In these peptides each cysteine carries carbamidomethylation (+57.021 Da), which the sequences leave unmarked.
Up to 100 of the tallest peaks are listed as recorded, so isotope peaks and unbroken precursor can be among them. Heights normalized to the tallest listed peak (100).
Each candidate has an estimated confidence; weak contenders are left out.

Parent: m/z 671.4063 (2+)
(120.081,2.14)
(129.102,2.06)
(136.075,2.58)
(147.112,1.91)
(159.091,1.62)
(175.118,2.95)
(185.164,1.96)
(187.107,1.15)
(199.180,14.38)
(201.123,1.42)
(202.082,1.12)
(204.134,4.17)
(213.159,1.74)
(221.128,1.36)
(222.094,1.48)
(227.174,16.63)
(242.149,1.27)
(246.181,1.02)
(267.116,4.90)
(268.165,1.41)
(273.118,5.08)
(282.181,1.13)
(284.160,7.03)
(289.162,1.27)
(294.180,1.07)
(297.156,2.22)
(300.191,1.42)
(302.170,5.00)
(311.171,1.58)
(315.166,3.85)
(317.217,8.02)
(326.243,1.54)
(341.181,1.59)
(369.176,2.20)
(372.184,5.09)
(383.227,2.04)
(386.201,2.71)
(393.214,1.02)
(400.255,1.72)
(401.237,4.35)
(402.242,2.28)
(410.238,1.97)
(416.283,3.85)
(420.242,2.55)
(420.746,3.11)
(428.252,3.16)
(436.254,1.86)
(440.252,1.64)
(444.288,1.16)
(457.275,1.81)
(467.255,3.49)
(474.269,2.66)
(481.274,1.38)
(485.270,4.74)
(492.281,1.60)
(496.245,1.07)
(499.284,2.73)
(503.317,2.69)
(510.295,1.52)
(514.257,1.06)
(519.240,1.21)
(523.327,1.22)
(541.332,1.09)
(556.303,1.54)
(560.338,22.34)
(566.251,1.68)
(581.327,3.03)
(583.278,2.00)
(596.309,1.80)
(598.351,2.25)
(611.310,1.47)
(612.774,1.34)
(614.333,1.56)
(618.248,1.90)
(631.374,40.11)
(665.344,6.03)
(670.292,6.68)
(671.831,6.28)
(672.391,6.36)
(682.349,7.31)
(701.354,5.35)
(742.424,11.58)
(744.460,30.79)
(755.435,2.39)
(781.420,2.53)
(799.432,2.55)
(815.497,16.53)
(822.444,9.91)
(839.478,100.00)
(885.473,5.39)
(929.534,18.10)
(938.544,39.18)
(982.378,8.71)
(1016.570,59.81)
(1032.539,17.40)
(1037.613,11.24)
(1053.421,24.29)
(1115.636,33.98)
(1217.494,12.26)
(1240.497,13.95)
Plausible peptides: {"LLVSNAIAGSVIGK": "99%"}
Mods: none
Intensity explained: 43%
Backbone bonds with an ion: 12 of 13
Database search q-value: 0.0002
Source protein: K Homology domain-containing protein (PPAR00522_LOCUS8358, A0A7S0UXS2)
Location: 28-41
Neutral mass: 1340.798 Da
Residues whose order the peaks leave open: none
Matched peaks: y1 +K = 147.112; y2 +G = 204.134; y3 +I = 317.217; y4 +V = 416.283; y5 +S = 503.317; y6 +G = 560.338; y7 +A = 631.374; y8 +I = 744.460; y9 +A = 815.497; y10 +N = 929.534; y11 +S = 1016.570; y12 +V = 1115.636; b2 +LL = 227.174; b3 +V = 326.243; b6 +SNA = 598.351; y1-H2O = 129.102; y2-NH3 = 187.107; y3-NH3 = 300.191; b5-NH3 = 510.295; b6-NH3 = 581.327; a2 = 199.180; int(LV-CO) = 185.164; int(SN) = 202.082; int(LV) = 213.159; int(IAG) = 242.149; int(SNA) = 273.118; int(AGSV) = 315.166; int(VSNA) = 372.184; int(SNAI) = 386.201

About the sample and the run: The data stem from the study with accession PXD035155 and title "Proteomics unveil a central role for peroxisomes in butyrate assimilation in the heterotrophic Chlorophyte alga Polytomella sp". Derived from Polytomella sp. SAG 198.80. Sample details: strain: SAG 198.80; material: cells; medium: HBP medium with butyrate (1 gC/L); time: exponential growth phase. For digestion, trypsin was used. The data come from Q Exactive HF.